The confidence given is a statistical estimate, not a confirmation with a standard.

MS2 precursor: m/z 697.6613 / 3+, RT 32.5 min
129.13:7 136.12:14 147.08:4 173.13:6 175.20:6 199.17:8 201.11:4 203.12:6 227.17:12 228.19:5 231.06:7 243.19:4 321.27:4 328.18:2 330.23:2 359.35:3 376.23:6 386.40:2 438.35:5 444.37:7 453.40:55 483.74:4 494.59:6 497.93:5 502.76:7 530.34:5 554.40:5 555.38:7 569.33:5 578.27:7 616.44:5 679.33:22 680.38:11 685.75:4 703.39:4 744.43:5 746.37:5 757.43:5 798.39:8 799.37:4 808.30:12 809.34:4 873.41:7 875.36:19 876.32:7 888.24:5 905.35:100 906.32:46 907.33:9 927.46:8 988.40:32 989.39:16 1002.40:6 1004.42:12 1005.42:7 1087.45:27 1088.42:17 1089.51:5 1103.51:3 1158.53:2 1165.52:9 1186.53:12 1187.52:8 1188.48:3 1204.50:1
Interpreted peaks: 175.20 y1 +R | 376.23 y3 +NS | 578.27 y5 +SD | 679.33 y6 +T | 808.30 y7 +E | 905.35 y8 +P | 453.40 y8++ | 1004.42 y9 +V | 502.76 y9++ | 1103.51 y10 +V | 243.19 b2 +NK | 746.37 b7 | 875.36 b8 +E | 988.40 b9 +L | 1087.45 b10 +V | 1186.53 b11 +V | 757.43 b14++ +PET | 680.38 y6 iso1 | 809.34 y7 iso1 | 876.32 b8 iso1 | 906.32 y8 iso1 | 989.39 b9 iso1 | 1005.42 y9 iso1 | 1088.42 b10 iso1 | 1187.52 b11 iso1
Best hit: NKMAEGDELVVPETSDNSR, probability 0.99
Elemental formula: C84H139N25O35S | Explained intensity: 67% | Backbone bonds with an ion: 11 of 18 | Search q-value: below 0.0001 | Protein match: Serine/threonine-protein kinase MRCK alpha (CDC42BPA, Q5VT25)

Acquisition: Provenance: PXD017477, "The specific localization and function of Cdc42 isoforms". This sample is of Homo sapiens origin. The sample: strain: HEK; material: cell lysate; extract: GFP-Trap immunoprecipitation, on-bead trypsin/LysC digest; time: 2 days after transfection. The proteins were cleaved with trypsin. MS/MS on Orbitrap Fusion, fragmentation by HCD. The fragment scans are low resolution (about ±0.5 m/z).